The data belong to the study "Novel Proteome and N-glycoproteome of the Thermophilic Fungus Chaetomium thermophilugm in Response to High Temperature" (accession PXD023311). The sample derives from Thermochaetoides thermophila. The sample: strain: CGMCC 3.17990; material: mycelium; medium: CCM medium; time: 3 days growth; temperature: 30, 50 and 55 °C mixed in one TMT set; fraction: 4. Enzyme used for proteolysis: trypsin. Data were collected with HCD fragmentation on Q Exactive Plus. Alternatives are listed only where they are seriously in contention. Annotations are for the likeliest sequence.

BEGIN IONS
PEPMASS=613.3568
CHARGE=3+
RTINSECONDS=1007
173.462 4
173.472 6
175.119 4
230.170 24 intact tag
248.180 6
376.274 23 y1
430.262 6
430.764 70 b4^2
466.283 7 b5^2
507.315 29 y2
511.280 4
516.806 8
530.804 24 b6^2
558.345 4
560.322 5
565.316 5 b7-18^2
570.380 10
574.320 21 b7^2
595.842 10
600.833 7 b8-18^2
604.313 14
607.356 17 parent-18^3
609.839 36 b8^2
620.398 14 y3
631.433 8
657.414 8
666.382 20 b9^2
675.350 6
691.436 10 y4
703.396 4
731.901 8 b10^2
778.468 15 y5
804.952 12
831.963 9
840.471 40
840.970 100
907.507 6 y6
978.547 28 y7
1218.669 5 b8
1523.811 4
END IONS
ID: [TMT6plex]-SK[TMT6plex]ADAESAIMK[TMT6plex]
Reliability: 99%
Mods: a TMT 6/10/11-plex tag on the N-terminus, a TMT 6/10/11-plex tag on K2 and a TMT 6/10/11-plex tag on K11; Formula: C71[13C]12H143N16[15N]3O24S; Error: -5.5 ppm; Intensity explained: 57%; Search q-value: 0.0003; Species: Chaetomium thermophilum; Stretches of unproven order: S1-D4